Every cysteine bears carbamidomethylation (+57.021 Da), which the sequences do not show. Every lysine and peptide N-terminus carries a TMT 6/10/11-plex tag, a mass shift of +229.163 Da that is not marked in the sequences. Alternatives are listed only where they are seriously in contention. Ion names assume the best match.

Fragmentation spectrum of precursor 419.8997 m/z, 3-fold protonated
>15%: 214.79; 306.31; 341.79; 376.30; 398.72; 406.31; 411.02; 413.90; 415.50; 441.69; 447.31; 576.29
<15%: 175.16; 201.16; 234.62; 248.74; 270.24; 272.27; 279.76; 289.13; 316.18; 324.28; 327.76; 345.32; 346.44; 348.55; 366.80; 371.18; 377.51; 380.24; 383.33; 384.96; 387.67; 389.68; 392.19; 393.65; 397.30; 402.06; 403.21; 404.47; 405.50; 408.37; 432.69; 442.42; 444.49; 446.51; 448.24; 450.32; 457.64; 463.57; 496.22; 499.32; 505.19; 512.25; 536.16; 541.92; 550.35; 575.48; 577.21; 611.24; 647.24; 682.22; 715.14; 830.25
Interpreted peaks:
y(1) +K 376.30
y(2) +A 447.31
y(3) +E 576.29
y(4) +A 647.24
y(4)++ 324.28
b(2) +EH 496.22
b(2)++ 248.74
b(3) +D 611.24
b(3)++ 306.31
b(4) +A 682.22
b(4)++ 341.79
b(5)++ +E 406.31
b(5)-H2O++ 397.30
precursor-H2O+++ 413.90
y(2) isotope 448.24
y(3) isotope 577.21
Sequence: EHDAEAK - 0.98
Mods: only the fixed ones | Share of listed intensity explained: 56% | Protein match: Protein O-glucosyltransferase 2 (Poglut2, Q9JHP7) | Stretches of unproven order: E1-H2

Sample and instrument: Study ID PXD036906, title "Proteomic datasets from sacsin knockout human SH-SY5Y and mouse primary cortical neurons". Sample: Mus musculus. Peptides were produced with trypsin as the protease. The peptide ions were fragmented by CID. The fragment scans are low resolution (about ±0.5 m/z).